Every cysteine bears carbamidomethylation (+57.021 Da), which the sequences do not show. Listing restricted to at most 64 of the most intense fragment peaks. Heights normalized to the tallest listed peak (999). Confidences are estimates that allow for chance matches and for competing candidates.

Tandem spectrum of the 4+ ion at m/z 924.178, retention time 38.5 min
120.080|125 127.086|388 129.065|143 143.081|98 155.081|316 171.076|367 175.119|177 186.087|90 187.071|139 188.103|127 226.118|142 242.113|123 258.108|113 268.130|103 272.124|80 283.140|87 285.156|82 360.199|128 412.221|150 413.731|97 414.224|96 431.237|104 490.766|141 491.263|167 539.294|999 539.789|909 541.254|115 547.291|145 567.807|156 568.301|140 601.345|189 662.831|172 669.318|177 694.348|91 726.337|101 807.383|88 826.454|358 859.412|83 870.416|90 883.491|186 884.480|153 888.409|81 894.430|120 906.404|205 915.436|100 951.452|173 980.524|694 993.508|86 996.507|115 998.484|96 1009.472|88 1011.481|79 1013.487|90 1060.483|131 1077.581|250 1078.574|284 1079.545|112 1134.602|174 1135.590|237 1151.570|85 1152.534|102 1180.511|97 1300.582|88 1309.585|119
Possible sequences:
1. AGEP(+15.99)GLQGPAGPP(+15.99)GEKGEP(+15.99)GDDGPSGAEGPPGPQGLAGQR	30%
Neutral mass: 3692.683 Da
Peak annotations:
175.119: y1 +R
360.199: y3 +GQ
431.237: y4 +A
601.345: y6 +GL
826.454: y8 +PQ
413.731: y8++
980.524: y10 +PG
490.766: y10++
1077.581: y11 +P
539.294: y11++
1134.602: y12 +G
567.807: y12++
129.065: b2 +AG
258.108: b3 +E
541.254: b6 +P(+15.99)GL
669.318: b7 +Q
726.337: b8 +G
894.430: b10 +PA
951.452: b11 +G
1180.511: b26++
127.086: int. GP-CO
143.081: int. P(+15.99)G-CO
155.081: int. GP
171.076: int. P(+15.99)G
186.087: int. QG
187.071: int. GE
226.118: int. PQ
242.113: int. GPS
268.130: int. GPP(+15.99)
283.140: int. QGP
412.221: int. P(+15.99)GLQ
491.263: y10++ iso1

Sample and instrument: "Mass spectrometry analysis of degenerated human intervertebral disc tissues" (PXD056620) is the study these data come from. This sample is of Homo sapiens origin. Degenerated human intervertebral disc tissues from patients undergoing surgery for low back pain were graded histologically as mild or severe degeneration. Label-free proteomics compared protein abundance between the two groups, with matched plasma also analysed. Conditions of this sample: material: intervertebral disc; clinical group: degenerative disc disease. enzyme=trypsin. Instrument: Q Exactive HF; fragmentation: HCD.